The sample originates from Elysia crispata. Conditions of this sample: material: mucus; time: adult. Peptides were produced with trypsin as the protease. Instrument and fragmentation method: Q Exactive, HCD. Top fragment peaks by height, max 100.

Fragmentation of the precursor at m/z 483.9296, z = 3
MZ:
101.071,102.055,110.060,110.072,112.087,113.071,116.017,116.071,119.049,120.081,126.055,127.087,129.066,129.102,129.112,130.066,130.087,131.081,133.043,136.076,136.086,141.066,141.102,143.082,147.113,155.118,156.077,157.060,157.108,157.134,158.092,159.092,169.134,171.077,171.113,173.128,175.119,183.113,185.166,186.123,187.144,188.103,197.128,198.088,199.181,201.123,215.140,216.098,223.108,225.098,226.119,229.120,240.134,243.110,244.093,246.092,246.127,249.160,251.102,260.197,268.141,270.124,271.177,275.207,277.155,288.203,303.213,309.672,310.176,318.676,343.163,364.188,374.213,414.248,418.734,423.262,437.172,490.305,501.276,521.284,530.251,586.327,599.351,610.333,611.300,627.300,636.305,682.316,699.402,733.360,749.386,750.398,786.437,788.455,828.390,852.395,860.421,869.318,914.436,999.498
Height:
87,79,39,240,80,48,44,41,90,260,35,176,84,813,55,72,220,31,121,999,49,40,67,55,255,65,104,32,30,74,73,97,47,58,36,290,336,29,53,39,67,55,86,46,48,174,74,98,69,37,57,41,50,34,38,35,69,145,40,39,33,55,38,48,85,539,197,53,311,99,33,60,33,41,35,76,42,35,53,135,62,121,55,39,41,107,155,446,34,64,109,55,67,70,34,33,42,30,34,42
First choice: RKESYSIYIYK
P(correct): 99%
Modifications: none | Formula: C68H104N16O19 | Theoretical neutral mass: 1448.7664 Da | Error: +0.4 ppm | Explained intensity: 32% | Bonds covered: 8 of 10 | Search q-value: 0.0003 | Observed mass: 1448.767 Da | Stretches of unproven order: R1-E3
Labelled peaks:
102.055 → immonium E
112.087 → immonium R-NH3
129.102 → y1-H2O
129.112 → a1
130.087 → y1-NH3
136.076 → immonium Y
147.113 → y1
310.176 → y2
364.188 → internal YSI
414.248 → b3
423.262 → y3
501.276 → b4
586.327 → y4
699.402 → y5
733.360 → b6-H2O
786.437 → y6